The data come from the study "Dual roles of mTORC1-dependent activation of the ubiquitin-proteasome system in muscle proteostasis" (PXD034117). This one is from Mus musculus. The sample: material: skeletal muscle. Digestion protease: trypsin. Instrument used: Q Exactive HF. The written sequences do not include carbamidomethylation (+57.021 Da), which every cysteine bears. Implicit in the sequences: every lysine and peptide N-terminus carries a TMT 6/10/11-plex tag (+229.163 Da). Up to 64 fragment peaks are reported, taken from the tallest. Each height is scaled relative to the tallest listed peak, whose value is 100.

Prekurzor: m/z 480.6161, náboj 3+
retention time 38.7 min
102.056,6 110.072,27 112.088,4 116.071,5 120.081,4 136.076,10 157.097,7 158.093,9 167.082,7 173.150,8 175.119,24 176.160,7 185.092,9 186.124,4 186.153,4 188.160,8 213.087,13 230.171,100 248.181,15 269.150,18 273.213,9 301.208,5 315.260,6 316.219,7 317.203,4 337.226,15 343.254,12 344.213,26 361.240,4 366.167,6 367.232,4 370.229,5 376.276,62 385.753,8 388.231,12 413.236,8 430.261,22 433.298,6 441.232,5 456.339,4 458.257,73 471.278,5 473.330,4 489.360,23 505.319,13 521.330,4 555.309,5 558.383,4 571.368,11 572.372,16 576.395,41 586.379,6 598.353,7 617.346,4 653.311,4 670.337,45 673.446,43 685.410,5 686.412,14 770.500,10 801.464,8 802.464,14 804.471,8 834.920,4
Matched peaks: y1 = 376.276, y2 = 489.360, y3 = 576.395, y4 = 673.446, y4++ = 337.226, y5 = 770.500, y5++ = 385.753, b1 = 344.213, b2 = 458.257, b3 = 555.309, b4 = 670.337, y3-H2O = 558.383, b2-NH3 = 441.232, b4-NH3 = 653.311, a1 = 316.219, a2 = 430.261, internal PS-CO = 157.097, internal PS-H2O = 167.082, internal PS = 185.092, internal PD = 213.087, tag ion = 230.171
Candidate peptides:
* NNPDPPSLK (almost certain, 99%)
Elemental formula: C58[13C]8H108N14[15N]2O19
Theoretical neutral mass: 1438.8186 Da
Error: +5.5 ppm
Matched intensity: 60%
Bond coverage: 8 of 8
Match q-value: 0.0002
Protein: Myosin light chain kinase 2, skeletal/cardiac muscle (Mylk2, Q8VCR8)
Measured neutral mass: 1438.826 Da